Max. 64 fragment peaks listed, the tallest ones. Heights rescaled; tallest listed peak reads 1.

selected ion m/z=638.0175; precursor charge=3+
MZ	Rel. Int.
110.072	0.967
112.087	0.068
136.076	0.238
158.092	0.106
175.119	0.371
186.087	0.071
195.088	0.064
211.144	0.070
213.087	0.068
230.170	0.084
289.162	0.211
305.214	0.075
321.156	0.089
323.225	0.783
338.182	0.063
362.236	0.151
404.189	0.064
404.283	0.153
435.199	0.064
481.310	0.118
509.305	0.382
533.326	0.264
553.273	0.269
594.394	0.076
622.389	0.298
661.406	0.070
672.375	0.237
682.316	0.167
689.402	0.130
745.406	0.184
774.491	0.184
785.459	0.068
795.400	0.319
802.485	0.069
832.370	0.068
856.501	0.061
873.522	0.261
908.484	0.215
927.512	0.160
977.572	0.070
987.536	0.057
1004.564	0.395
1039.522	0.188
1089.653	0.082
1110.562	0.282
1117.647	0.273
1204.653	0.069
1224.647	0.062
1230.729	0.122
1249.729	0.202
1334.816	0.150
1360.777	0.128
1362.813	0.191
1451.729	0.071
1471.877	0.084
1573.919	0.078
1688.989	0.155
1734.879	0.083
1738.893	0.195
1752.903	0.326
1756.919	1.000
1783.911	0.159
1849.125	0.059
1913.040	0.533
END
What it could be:
1. [+304.2071]-RNNIAMILETNYR: 0.99
PTMs: a TMTpro tag on the N-terminus
Matched intensity: 37%
Bond coverage: 10 of 12
Protein: ATP synthase subunit b (ATP5PB, A0A9F2KV11)
Location: 173-185
Species: Python bivittatus
Measured neutral mass: 1911.031 Da
Residues whose order the peaks leave open: T10-N11
Fragment annotation: {"1004.56": "b6", "175.12": "y1", "795.40": "y6", "1110.56": "y9", "1117.65": "b7", "553.27": "y4", "873.52": "b5", "136.08": "Imm-Y", "672.38": "b3-NH3", "908.48": "y7", "1039.52": "y8", "774.49": "a4", "682.32": "y5", "689.40": "b3", "1230.73": "b8", "158.09": "y1-NH3", "321.16": "y2-NH3", "1089.65": "a7", "305.21": "whole tag", "1451.73": "y12", "661.41": "a3", "802.49": "b4", "112.09": "Imm-R-NH3", "785.46": "b4-NH3", "435.20": "y3-NH3", "338.18": "y2", "856.50": "b5-NH3", "987.54": "b6-NH3"}

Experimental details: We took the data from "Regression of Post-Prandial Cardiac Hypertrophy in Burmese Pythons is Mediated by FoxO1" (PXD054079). This one is from Python bivittatus. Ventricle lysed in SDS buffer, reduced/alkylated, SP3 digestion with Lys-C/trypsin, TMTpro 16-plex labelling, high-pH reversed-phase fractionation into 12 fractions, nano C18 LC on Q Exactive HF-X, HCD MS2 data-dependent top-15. Conditions of this sample: material: heart ventricle tissue; mixed: pooled feeding timepoints (TMT multiplex). Proteins were proteolysed with trypsin. Instrument: Q Exactive HF-X. Fragment m/z values are singly charged equivalents where a charge could be assigned, and as recorded otherwise.